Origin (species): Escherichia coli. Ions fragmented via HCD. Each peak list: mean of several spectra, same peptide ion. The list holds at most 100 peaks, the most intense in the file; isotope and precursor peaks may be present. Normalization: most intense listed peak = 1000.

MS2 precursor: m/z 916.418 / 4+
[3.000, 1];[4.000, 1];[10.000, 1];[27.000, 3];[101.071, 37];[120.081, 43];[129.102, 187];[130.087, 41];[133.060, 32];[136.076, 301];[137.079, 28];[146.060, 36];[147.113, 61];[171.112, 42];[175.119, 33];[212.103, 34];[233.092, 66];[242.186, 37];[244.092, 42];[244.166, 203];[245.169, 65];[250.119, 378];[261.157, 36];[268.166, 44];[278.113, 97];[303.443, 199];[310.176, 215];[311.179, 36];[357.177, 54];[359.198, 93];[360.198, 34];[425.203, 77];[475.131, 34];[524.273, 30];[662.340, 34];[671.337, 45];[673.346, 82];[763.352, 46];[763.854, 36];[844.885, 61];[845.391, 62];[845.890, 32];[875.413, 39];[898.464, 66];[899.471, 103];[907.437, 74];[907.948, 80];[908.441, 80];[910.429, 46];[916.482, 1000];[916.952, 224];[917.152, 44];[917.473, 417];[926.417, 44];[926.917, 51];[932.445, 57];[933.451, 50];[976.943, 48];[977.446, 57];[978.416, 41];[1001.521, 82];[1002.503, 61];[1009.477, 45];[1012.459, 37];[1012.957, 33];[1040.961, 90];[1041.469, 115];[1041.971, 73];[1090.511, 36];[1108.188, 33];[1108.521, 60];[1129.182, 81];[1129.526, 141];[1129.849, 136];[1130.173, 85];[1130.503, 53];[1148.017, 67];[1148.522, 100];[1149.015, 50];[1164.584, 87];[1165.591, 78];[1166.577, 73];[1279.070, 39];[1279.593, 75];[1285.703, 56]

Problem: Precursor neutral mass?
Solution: Subtract 1.00728 from the m/z and multiply the result by 4: 3661.643 Da.

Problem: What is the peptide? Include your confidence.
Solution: NYDDEDILKYVDVGATYYFNKNM[+15.9949]STYVDYK 99%

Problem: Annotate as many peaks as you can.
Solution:
147.113	y1
310.176	y2
425.203	y3
524.273	y4
875.413	y7
763.352	y12^2
844.885	y13^2
926.417	y14^2
976.943	y15^2
1012.459	y16^2
1040.961	y17^2
1090.511	y18^2
1148.017	y19^2
1129.182	y28^3
278.113	b2
129.102	y1-H2O
130.087	y1-NH3
250.119	a2
242.186	int. LK
475.131	int. DDED
120.081	imm(F)
136.076	imm(Y)
137.079	imm(Y) iso1
311.179	y2 iso1
763.854	y12^2 iso1
845.391	y13^2 iso1
845.890	y13^2 iso2
926.917	y14^2 iso1
977.446	y15^2 iso1
1012.957	y16^2 iso1
1041.469	y17^2 iso1
1041.971	y17^2 iso2
1129.526	y28^3 iso1
1129.849	y28^3 iso2
1130.173	y28^3 iso3
1148.522	y19^2 iso1
1149.015	y19^2 iso2

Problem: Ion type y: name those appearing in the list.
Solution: y1, y2, y3, y4, y7, y12, y13, y14, y15, y16, y17, y18, y19 and y28.

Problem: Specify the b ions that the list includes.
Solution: b2.